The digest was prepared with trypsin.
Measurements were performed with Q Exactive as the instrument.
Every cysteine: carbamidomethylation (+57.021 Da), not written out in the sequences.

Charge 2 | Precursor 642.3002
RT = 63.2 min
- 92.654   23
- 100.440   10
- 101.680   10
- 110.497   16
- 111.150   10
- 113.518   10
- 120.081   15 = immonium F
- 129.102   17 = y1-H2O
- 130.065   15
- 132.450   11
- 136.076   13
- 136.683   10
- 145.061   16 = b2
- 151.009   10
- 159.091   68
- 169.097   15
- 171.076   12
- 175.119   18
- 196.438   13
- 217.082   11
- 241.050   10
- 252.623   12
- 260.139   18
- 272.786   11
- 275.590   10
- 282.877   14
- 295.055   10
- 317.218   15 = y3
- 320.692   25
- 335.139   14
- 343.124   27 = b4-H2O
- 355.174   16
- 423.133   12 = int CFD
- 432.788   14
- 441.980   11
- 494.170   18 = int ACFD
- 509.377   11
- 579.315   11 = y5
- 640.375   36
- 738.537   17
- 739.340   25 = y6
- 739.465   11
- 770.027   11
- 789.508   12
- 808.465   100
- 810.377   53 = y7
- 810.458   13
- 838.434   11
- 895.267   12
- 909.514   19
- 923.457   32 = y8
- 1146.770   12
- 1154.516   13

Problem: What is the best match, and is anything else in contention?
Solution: SGSELACFDAVK, probability 99%

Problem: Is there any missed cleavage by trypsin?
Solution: Missed sites: 0.

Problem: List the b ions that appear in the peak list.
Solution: b2.

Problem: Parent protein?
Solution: Malate dehydrogenase (MDH1, A0A671TZV7), residues 214 to 225.

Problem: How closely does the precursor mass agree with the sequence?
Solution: We calculate m/z 642.3005, so the error is -0.4 ppm.